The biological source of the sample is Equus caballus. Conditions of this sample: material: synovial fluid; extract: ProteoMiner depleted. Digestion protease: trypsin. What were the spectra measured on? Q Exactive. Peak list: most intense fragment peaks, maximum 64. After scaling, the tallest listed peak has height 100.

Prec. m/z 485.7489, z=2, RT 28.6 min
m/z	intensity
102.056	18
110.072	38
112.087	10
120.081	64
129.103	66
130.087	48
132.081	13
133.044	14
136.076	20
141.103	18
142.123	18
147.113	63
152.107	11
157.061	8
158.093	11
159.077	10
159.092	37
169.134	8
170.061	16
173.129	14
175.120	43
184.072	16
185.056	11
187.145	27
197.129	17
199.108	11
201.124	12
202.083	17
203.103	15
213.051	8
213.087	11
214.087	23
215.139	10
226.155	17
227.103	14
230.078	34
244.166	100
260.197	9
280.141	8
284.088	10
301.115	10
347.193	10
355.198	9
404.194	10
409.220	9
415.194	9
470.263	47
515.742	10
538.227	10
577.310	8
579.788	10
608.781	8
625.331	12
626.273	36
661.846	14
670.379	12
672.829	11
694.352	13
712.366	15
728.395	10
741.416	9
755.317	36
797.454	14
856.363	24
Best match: NDASLPEPK, probability 0.99
Mods: none | Bonds covered: 5 of 8 | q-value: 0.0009 | Source protein: Asparagine--tRNA ligase, cytoplasmic (NARS1, A0A3Q2GV25) | Order taken from the database: N1-D2, S4-L5, P6-E7
Assigned peaks:
102.056	18	imm(E)
110.072	38	n/a
112.087	10	n/a
120.081	64	n/a
129.103	66	y1-H2O
130.087	48	y1-NH3
132.081	13	n/a
133.044	14	n/a
136.076	20	n/a
141.103	18	n/a
142.123	18	n/a
147.113	63	y1
152.107	11	n/a
157.061	8	n/a
158.093	11	n/a
159.077	10	n/a
159.092	37	n/a
169.134	8	n/a
170.061	16	n/a
173.129	14	n/a
175.120	43	n/a
184.072	16	n/a
185.056	11	n/a
187.145	27	n/a
197.129	17	n/a
199.108	11	n/a
201.124	12	n/a
202.083	17	a2
203.103	15	n/a
213.051	8	b2-NH3
213.087	11	n/a
214.087	23	n/a
215.139	10	n/a
226.155	17	y2-H2O
227.103	14	n/a
230.078	34	b2
244.166	100	y2
260.197	9	n/a
280.141	8	n/a
284.088	10	b3-NH3
301.115	10	b3
347.193	10	n/a
355.198	9	y3-H2O
404.194	10	n/a
409.220	9	n/a
415.194	9	n/a
470.263	47	y4
515.742	10	n/a
538.227	10	n/a
577.310	8	n/a
579.788	10	n/a
608.781	8	n/a
625.331	12	n/a
626.273	36	n/a
661.846	14	n/a
670.379	12	y6
672.829	11	n/a
694.352	13	n/a
712.366	15	n/a
728.395	10	n/a
741.416	9	y7
755.317	36	n/a
797.454	14	n/a
856.363	24	n/a